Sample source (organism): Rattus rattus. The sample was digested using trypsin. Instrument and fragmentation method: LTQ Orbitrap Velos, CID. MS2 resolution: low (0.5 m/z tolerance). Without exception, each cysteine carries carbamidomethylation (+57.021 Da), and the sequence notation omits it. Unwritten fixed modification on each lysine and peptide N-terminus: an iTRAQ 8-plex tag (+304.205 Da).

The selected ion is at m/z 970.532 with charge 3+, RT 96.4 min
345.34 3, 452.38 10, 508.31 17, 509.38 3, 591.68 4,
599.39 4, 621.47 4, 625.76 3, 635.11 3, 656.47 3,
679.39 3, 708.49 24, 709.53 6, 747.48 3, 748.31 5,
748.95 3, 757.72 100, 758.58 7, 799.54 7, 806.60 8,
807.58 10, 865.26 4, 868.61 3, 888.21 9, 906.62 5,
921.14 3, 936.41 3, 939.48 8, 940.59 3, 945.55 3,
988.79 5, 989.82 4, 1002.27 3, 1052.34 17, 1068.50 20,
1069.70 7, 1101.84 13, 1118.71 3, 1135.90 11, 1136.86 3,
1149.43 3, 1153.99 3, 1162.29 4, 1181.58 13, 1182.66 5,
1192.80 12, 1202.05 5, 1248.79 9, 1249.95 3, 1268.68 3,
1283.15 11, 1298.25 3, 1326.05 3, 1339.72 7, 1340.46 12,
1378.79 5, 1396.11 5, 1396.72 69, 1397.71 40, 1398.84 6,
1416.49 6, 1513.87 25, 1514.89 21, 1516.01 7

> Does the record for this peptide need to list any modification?
No, none to report.

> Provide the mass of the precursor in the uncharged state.
Neutral mass = 3 × (m/z − 1.00728) = 2908.574 Da.

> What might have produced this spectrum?
FFGPDAEISQPPALSQLVSLYLGR
Confidence in the match: 0.90

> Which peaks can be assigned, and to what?
345.34 y3, 452.38 b1, 508.31 y4, 509.38 y4 iso1, 599.39 b2, 621.47 y5, 656.47 b3, 708.49 y6, 709.53 y6 iso1, 757.72 y14²⁺, 807.58 y7, 868.61 b5, 888.21 b14²⁺, 939.48 b6, 940.59 b6 iso1, 1052.34 b17²⁺, 1068.50 b7, 1101.84 b18²⁺, 1181.58 b8, 1182.66 b8 iso1, 1192.80 b20-H2O²⁺, 1248.79 y11, 1249.95 y11 iso1, 1268.68 b9, 1283.15 b21²⁺, 1339.72 b22²⁺, 1378.79 b10-H2O, 1396.72 b10, 1397.71 b10 iso1, 1513.87 y14, 1514.89 y14 iso1

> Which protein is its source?
Ribosome quality control complex subunit TCF25 (Tcf25, A0A8I6ASZ5, Rattus norvegicus), residues 472 to 495; the same sequence is also encoded elsewhere (other genes: 1).

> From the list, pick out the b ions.
b1, b2, b3, b5, b6, b7, b8, b9, b10, b14, b17, b18, b21 and b22.